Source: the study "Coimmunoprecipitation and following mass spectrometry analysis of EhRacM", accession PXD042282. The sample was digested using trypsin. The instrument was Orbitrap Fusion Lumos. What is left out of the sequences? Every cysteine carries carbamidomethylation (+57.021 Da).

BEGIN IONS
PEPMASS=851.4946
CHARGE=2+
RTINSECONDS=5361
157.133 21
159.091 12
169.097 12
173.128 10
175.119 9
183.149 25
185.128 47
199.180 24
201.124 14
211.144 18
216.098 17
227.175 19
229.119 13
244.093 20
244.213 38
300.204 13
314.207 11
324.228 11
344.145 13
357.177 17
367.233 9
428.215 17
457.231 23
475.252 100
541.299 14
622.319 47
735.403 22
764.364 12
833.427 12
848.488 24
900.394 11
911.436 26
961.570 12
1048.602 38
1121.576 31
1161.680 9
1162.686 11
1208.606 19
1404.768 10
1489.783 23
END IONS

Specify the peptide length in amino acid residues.
Length: 16 residues.

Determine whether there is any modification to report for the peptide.
No reportable modification.

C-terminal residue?
Lysine, symbol K.

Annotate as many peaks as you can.
157.133 a2, 173.128 int. LS-CO, 185.128 b2, 199.180 int. LI-CO, 201.124 int. LS, 216.098 int. DQ-CO, 227.175 int. LI, 229.119 int. LD, 244.093 int. DQ, 314.207 int. LSL, 357.177 int. LDQ, 428.215 int. ALDQ, 475.252 y5, 541.299 b5, 622.319 y6, 735.403 y7, 848.488 y8, 961.570 y9, 1048.602 y10, 1161.680 y11, 1162.686 y11 M+1, 1404.768 y13

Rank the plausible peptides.
1. IALDQLSLILFPGSSK (confidence 99%)

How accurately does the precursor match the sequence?
theoretical_mz=851.4929; error=+2.0 ppm.

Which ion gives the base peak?
m/z: 475.252 | Ion: y5 | Description: the last 5 residues (PGSSK), charge 1+